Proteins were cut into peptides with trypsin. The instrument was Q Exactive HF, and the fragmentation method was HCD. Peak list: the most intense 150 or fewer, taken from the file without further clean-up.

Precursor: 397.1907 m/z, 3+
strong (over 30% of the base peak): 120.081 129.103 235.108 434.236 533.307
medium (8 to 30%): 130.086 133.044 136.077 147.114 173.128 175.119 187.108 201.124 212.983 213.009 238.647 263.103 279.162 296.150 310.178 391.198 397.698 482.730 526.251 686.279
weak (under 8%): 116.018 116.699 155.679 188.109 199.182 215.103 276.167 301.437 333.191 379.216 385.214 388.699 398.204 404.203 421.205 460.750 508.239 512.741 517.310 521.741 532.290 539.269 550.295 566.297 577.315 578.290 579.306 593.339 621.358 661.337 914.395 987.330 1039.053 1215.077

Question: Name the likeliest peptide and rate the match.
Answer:
1) FKDLC(cam)SEYK (prob. 0.99)

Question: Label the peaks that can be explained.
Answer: 147.114 y1 +K, 310.178 y2 +Y, 526.251 y4 +SE, 686.279 y5 +C(cam), 914.395 y7 +DL, 521.741 y8^2 +K, 276.167 b2 +FK, 391.198 b3 +D, 129.103 y1-H2O, 130.086 y1-NH3, 421.205 y3-H2O, 508.239 y4-H2O, 512.741 y8-H2O^2, 120.081 immonium F, 133.044 immonium C(cam), 136.077 immonium Y

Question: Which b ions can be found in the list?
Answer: b2 and b3.

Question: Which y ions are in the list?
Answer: y1, y2, y4, y5, y7 and y8.